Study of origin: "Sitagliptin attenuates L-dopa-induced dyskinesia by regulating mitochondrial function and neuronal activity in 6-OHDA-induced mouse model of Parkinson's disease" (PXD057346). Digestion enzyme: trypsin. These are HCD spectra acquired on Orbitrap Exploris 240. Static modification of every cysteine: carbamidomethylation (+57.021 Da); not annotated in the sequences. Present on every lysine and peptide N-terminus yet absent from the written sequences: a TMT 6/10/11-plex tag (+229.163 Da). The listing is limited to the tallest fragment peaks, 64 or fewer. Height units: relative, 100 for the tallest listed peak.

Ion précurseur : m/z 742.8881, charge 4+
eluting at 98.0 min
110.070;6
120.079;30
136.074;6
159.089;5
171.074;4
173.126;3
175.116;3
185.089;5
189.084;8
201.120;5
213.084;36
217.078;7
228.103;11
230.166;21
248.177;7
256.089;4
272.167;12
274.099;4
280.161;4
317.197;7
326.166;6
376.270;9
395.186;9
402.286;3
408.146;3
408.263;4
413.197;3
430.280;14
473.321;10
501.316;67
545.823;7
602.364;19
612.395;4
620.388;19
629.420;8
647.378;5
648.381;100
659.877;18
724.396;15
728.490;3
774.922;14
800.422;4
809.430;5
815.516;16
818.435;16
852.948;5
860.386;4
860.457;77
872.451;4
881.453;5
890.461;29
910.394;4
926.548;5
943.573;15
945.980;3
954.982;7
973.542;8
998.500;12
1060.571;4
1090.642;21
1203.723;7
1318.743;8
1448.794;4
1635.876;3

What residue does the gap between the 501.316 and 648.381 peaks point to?
The residue matching the gap of 147.065 is phenylalanine (F), residue mass 147.068.

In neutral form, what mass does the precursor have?
That works out to 2967.523 Da: (m/z − 1.00728) × 4.

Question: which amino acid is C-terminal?
R, that is, arginine.

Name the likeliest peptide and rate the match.
SLAFPDLSEGSSTEDLFQSVKPR (confident, 99%)

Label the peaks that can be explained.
{"648.381": "b4", "860.457": "b6", "501.316": "b3", "213.084": "int(PD)", "120.079": "immonium F", "890.461": "y14^2", "1090.642": "y7", "230.166": "whole tag", "602.364": "y8^2", "620.388": "a4", "659.877": "y9^2", "818.435": "y12^2", "815.516": "y5", "724.396": "y10^2", "943.573": "y6", "774.922": "y11^2", "430.280": "b2", "272.167": "y2", "998.500": "y16^2", "473.321": "a3", "629.420": "y3", "973.542": "b7", "1318.743": "y9", "189.084": "int(ST)", "954.982": "y15^2", "217.078": "int(SE)", "545.823": "y7^2", "317.197": "b1", "1203.723": "y8", "326.166": "int(PDL)", "201.120": "int(LS)", "852.948": "y13-H2O^2", "809.430": "y12-H2O^2", "926.548": "y6-NH3", "185.089": "int(PD-CO)", "881.453": "y14-H2O^2", "274.099": "int(SEG)", "1060.571": "b8", "256.089": "int(SEG-H2O)", "171.074": "int(ST-H2O)", "408.263": "y5^2", "612.395": "y3-NH3", "1635.876": "y12", "728.490": "y4", "173.126": "int(LS-CO)", "175.116": "y1", "402.286": "a2", "945.980": "y15-H2O^2", "413.197": "int(PDLS)"}